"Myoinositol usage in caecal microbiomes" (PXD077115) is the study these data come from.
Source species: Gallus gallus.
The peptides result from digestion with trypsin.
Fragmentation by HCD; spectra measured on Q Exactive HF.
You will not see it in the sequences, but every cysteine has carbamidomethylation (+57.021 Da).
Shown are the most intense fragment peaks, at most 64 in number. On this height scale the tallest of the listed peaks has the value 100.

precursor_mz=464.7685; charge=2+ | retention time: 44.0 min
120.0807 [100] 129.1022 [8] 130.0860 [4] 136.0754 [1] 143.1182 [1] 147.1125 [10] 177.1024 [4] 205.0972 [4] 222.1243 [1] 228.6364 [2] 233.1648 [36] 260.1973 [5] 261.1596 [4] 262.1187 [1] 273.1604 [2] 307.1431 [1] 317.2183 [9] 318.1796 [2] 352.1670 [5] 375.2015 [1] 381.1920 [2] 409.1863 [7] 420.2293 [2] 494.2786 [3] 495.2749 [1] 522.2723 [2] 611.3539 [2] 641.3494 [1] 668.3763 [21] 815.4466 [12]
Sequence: LFGFFGIK - firm
Formula: C49H69N9O9
Explained intensity: 91%
Cleavages seen: 6 of 7
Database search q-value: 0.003
Protein match: Polycystin 1 like 2/pseudo (PKD1L2, A0A8V0Y2B8)
Position in protein: 2395-2402
Measured neutral mass: 927.522 Da
Marked peaks:
y1: 147.1125
y2: 260.1973
y3: 317.2183
y5: 611.3539
y6: 668.3763
y7: 815.4466
b2: 261.1596
b3: 318.1796
y1-H2O: 129.1022
y1-NH3: 130.0860
a2: 233.1648
int. FG-CO: 177.1024
int. FG: 205.0972
int. FGF: 352.1670
int. GFFG: 409.1863
F immonium: 120.0807